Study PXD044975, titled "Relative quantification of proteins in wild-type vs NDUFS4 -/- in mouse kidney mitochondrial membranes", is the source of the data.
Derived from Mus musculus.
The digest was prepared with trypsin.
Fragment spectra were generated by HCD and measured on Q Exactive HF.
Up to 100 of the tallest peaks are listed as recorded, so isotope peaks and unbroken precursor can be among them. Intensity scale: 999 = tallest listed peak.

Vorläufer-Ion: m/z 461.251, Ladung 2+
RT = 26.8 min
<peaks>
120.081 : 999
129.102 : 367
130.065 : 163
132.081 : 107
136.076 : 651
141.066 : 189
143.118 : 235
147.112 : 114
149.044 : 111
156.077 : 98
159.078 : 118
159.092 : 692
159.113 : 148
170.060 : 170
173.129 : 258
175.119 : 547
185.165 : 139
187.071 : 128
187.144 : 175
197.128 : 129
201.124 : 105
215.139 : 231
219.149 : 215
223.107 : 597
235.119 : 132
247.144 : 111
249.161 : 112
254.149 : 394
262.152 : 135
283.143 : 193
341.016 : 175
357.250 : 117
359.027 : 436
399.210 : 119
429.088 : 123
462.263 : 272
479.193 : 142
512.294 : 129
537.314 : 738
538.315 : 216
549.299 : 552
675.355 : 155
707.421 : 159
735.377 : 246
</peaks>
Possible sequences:
* VFYLHSR - 75%
* anything else - 25%
Measured neutral mass: 920.487 Da
Fragment matches:
120.081  F immonium
136.076  Y immonium
175.119  y1
219.149  a2
247.144  b2
262.152  y2
399.210  y3
512.294  y4
675.355  y5